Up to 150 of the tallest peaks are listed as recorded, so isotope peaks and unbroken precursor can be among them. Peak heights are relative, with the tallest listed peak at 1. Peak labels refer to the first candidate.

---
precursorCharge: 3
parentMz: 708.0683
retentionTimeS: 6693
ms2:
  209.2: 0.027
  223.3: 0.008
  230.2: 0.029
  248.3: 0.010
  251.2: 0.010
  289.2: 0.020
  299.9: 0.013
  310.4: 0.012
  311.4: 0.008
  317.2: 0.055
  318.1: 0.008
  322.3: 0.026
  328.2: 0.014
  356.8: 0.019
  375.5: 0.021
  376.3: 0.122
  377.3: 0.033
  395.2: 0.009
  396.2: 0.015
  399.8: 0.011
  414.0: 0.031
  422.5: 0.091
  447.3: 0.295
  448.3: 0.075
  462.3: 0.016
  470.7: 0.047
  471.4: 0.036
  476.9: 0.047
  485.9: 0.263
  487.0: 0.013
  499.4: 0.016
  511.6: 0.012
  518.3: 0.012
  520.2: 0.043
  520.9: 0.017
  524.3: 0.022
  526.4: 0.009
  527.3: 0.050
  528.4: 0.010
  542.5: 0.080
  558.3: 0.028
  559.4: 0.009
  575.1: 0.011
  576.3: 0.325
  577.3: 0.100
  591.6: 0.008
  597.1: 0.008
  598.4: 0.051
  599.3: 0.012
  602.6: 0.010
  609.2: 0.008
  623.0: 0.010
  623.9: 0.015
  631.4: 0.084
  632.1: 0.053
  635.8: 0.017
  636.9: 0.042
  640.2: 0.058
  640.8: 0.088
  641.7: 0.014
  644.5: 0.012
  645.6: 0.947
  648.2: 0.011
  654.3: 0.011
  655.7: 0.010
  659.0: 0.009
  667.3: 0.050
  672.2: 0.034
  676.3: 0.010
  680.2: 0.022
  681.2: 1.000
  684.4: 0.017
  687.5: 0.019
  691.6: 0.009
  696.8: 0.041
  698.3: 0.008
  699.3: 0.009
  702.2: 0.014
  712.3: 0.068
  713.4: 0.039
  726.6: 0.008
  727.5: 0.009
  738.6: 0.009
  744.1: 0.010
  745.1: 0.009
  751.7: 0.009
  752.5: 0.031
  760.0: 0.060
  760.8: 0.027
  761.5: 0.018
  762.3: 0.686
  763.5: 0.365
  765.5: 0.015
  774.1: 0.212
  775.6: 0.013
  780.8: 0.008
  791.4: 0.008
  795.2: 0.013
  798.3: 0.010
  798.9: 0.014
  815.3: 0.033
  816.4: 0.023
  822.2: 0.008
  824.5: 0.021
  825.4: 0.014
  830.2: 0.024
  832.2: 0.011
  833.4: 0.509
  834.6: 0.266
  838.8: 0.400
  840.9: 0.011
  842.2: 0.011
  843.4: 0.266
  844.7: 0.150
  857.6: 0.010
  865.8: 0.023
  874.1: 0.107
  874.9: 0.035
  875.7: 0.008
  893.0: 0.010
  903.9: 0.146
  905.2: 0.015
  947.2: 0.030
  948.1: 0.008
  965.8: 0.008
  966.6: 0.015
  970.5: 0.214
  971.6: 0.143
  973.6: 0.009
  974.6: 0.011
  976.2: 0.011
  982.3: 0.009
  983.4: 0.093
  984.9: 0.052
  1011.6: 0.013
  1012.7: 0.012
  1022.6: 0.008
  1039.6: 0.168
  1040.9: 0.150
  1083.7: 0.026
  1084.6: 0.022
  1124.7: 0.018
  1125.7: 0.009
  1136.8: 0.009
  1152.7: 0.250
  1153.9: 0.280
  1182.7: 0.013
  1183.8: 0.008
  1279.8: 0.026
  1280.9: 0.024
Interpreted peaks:
  376.3 y1 +K[TMT6plex]
  447.3 y2 +A
  576.3 y3 +E
  762.3 y4 +W
  833.4 y5 +A
  970.5 y6 +H
  485.9 y6++
  1083.7 y7 +I
  542.5 y7++
  1279.8 y9 +PV
  640.8 y9++
  903.9 y14++
  317.2 b1 +[TMT6plex]-S
  527.3 b3 +PI
  598.4 b4 +A
  712.3 b5 +N
  843.4 b6 +M
  422.5 b6++
  470.7 b7++ +P
  1039.6 b8 +V
  520.2 b8++
  1152.7 b9 +I
  645.6 b10++ +H
  681.2 b11++ +A
  774.1 b12++ +W
  838.8 b13++ +E
  874.1 b14++ +A
  558.3 y3-H2O
  631.4 y9-H2O++
  289.2 a1
  377.3 y1 isotope
  448.3 y2 isotope
  528.4 b3 isotope
  559.4 y3-H2O isotope
  577.3 y3 isotope
  599.3 b4 isotope
  713.4 b5 isotope
  763.5 y4 isotope
  834.6 y5 isotope
  971.6 y6 isotope
  1084.6 y7 isotope
  1280.9 y9 isotope
Peptide: [TMT6plex]-SPIANMPVIHAWEAK[TMT6plex] (very strong)
PTMs: a TMT 6/10/11-plex tag on the N-terminus and a TMT 6/10/11-plex tag on K15; Formula: C92[13C]8H158N22[15N]2O24S; Mass error: +0.9 ppm; Share of listed intensity explained: 76%; Protein's organism: Paratrimastix pyriformis; Order not shown by the fragments: P2-I3

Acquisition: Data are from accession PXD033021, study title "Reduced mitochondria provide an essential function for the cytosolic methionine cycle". Sample source (organism): Paratrimastix pyriformis. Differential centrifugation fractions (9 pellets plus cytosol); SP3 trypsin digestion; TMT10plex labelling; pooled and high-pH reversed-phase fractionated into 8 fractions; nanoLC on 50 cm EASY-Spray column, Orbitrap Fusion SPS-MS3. Sample details: material: cells; tmt channels: differential centrifugation subcellular fractions (LOPIT). Cleaved with trypsin. Spectra were recorded on Orbitrap Fusion using CID fragmentation. Low-resolution MS/MS; allow 0.5 m/z on fragment masses.